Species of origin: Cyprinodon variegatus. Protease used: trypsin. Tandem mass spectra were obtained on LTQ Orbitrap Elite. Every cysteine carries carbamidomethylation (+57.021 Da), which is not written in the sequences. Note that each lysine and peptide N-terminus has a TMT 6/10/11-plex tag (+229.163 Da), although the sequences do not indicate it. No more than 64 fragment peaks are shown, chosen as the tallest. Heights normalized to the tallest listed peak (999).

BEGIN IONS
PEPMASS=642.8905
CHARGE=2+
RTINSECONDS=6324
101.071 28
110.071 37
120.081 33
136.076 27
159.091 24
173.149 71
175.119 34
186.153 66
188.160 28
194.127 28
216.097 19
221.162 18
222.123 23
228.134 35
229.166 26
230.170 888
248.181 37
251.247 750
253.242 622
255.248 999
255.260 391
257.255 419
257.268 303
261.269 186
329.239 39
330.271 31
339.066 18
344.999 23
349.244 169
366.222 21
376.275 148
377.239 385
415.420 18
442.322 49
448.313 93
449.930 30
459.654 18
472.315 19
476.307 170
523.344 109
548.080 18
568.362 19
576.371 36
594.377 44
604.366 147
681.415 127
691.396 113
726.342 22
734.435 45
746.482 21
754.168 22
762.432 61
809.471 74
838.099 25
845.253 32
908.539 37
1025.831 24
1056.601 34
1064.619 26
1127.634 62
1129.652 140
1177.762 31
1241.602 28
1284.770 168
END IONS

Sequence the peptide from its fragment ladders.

The neutral mass of the precursor (m/z 642.8905, 2+) is 1283.766 Da.

y-ion ladder, read starting at the C-terminus, from H2O plus a proton (19.018):
y1 376.275: +357.257 = K(+229.16)
y2 523.344: +147.069 = F
y3 594.377: +71.033 = A
y4 681.415: +87.038 = S
y5 809.471: +128.056 = Q
y6 908.539: +99.068 = V
Subtracting the last y ion from MH+: 376.23 = F with the terminal +229.16

b ladder, starting at 1.007 for a proton, read from the N-terminus:
b1 377.239: +376.232 = F with the terminal +229.16
b2 476.307: +99.068 = V
b3 604.366: +128.059 = Q
b4 691.396: +87.030 = S
b5 762.432: +71.036 = A
Final b -> MH+ less water: 504.33 = a gap, perhaps F + K(+229.16)

Peptide match FVQSAFK; calc. mass 1283.764 Da.

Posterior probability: 0.99
Peaks accounted for: {"imm. Q": 101.071, "imm. F": 120.081, "whole tag": 230.170, "a1": 349.244, "y1": 376.275, "b1": 377.239, "a2": 448.313, "b2": 476.307, "y2": 523.344, "a3": 576.371, "y3": 594.377, "b3": 604.366, "y4": 681.415, "b4": 691.396, "a5": 734.435, "b5": 762.432, "y5": 809.471, "y6": 908.539, "precursor": 1284.770}